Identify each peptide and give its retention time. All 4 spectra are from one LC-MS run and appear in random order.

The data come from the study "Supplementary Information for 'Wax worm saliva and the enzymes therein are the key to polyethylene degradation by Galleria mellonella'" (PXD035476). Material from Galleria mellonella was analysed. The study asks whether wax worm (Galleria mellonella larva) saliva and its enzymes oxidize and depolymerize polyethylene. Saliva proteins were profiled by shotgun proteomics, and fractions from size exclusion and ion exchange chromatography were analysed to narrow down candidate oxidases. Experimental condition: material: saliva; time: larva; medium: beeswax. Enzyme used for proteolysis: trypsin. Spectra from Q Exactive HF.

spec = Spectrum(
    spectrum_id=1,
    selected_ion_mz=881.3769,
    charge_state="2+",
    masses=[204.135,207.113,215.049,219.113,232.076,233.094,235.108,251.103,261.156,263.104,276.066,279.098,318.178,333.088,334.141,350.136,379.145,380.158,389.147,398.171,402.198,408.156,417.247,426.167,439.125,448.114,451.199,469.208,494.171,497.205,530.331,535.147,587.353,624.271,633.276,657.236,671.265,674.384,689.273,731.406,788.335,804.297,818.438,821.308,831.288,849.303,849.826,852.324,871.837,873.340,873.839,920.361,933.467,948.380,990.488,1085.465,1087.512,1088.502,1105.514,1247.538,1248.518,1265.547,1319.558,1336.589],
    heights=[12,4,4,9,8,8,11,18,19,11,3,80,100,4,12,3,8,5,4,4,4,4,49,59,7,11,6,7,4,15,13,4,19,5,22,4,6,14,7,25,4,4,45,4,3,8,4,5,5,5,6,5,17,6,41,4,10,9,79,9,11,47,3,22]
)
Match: YDFAC(+57.02)N(+0.98)GDSGSGLVGGGK [99%]
Assignments: y2+ 204.135; int FA 219.113; int AC(+57.02) 232.076; int DF-CO 235.108; a2+ 251.103; y3+ 261.156; int DF 263.104; int C(+57.02)N(+0.98) 276.066; b2+ 279.098; y4+ 318.178; int C(+57.02)N(+0.98)G 333.088; int DFA 334.141; int FAC(+57.02) 379.145; a3+ 398.171; b3-H2O+ 408.156; y5+ 417.247; b3+ 426.167; int C(+57.02)N(+0.98)GD 448.114; a4+ 469.208; int DFAC(+57.02) 494.171; b4+ 497.205; y6+ 530.331; y7+ 587.353; y14-H2O++ 624.271; y14++ 633.276; b5+ 657.236; y8+ 674.384; y9+ 731.406; y10+ 818.438; y11+ 933.467; y12+ 990.488; y13-H2O+ 1087.512; y13+ 1105.514; y14-H2O+ 1247.538; y14-NH3+ 1248.518; y14+ 1265.547; y15-NH3+ 1319.558; y15+ 1336.589
Elution time: 34.4 minutes

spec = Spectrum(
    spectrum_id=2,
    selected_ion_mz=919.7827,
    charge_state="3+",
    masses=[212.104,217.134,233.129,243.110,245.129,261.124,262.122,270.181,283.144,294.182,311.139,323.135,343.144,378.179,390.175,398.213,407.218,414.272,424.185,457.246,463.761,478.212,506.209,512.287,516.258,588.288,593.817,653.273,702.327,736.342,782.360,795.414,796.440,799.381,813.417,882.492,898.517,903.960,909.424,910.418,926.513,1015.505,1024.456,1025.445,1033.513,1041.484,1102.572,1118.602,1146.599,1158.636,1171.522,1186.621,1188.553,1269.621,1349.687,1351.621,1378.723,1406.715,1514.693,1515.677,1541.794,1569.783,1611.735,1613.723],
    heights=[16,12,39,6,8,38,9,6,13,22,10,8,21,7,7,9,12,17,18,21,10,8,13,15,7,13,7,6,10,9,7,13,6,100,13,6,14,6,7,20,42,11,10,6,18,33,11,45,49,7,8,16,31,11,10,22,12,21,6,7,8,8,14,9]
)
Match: GYPFDRPVTLPYYFNQPNMYFK [99%]
Assignments: int PN 212.104; int PF-CO 217.134; int YP-CO 233.129; int NQ 243.110; int PF 245.129; int YP 261.124; int YF-CO 283.144; y2+ 294.182; int YF 311.139; int PNM 343.144; int PYY 424.185; y3+ 457.246; int PNMY 506.209; int PFDR 516.258; y4+ 588.288; int PNMYF 653.273; y5+ 702.327; b6+ 736.342; y6-NH3+ 782.360; y6+ 799.381; y7-NH3+ 910.418; b9-H2O+ 1015.505; y8-NH3+ 1024.456; b9+ 1033.513; y8+ 1041.484; a10+ 1118.602; b10+ 1146.599; y9-NH3+ 1171.522; y9+ 1188.553; y10+ 1351.621; a12+ 1378.723; b12+ 1406.715; y11+ 1514.693; b13+ 1569.783; y12+ 1611.735
Elution time: 65.8 minutes

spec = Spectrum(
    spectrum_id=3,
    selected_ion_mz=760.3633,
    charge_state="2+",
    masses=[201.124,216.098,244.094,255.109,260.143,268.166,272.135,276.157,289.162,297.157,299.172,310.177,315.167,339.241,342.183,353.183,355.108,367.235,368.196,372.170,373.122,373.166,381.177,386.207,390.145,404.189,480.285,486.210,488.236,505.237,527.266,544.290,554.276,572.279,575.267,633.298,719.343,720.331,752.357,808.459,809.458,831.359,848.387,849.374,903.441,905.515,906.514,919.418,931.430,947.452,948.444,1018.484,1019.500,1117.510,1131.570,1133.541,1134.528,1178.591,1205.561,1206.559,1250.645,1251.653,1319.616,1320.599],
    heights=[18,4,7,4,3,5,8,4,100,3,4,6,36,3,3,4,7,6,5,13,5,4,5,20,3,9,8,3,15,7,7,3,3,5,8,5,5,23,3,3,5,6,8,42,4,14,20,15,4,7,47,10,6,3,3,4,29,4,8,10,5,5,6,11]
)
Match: SINAWVESQTN(+0.98)NR [99%]
Assignments: b2+ 201.124; int SQ 216.098; y2-NH3+ 272.135; y2+ 289.162; b3-H2O+ 297.157; int INA 299.172; b3+ 315.167; b4-H2O+ 368.196; int NAW 372.170; b4+ 386.207; y3+ 404.189; y4+ 505.237; a5+ 544.290; b5-H2O+ 554.276; b5+ 572.279; y5+ 633.298; y6+ 720.331; y7-H2O+ 831.359; y7+ 849.374; y8-NH3+ 931.430; y8+ 948.444; y9-NH3+ 1117.510; y9+ 1134.528; y10+ 1205.561; y10+ iso1 1206.559; y11+ 1319.616
Elution time: 31.5 minutes

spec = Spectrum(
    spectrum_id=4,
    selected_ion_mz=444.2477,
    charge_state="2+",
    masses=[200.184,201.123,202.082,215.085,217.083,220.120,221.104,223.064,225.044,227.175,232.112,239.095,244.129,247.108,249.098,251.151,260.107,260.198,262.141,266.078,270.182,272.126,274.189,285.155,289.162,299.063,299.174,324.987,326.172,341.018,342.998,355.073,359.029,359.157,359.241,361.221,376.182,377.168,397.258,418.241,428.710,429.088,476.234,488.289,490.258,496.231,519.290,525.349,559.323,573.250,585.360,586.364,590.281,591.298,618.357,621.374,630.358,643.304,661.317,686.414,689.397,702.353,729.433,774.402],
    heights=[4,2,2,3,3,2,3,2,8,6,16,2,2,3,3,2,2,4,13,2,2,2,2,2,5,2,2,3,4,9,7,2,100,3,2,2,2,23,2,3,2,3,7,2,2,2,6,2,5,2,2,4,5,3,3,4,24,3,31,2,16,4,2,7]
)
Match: LIANVN(+0.98)DK [98%]
Assignments: b2+ 227.175; y2-H2O+ 244.129; y2+ 262.141; int ANV 285.155; int IAN 299.174; y3-H2O+ 359.157; y3+ 377.168; y4+ 476.234; y5-NH3+ 573.250; y5+ 590.281; y6-H2O+ 643.304; y6+ 661.317; y7+ 774.402
Elution time: 12.4 minutes